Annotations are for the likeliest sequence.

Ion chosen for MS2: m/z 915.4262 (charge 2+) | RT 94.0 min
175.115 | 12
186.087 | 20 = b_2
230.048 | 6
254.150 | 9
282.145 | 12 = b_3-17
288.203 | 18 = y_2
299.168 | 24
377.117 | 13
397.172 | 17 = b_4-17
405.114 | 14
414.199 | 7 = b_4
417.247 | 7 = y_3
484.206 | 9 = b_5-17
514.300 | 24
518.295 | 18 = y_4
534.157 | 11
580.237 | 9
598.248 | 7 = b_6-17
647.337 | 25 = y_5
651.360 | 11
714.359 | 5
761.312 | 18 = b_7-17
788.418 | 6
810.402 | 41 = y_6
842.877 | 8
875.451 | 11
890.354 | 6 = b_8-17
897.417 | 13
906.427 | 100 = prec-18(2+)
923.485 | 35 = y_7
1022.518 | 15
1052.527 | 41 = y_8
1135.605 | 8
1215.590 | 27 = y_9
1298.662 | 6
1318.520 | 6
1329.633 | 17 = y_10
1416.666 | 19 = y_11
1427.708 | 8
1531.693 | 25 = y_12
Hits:
1) QGIDSNYELYETEIR, 0.90
Chemical formula: C79H120N20O30 | Calculated monoisotopic mass: 1828.8479 Da | Explained intensity: 68% | Backbone bonds with an ion: 12 of 14 | Stretches of unproven order: Q1-G2, I14-R15

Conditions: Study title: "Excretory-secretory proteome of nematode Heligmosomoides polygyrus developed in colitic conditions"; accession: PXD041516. The sample originates from Heligmosomoides polygyrus bakeri. Recorded for this sample: material: excretory-secretory products; time: L4 stage (6 days post infection). Proteins were digested with trypsin. For these measurements the instrument was LTQ Orbitrap Elite.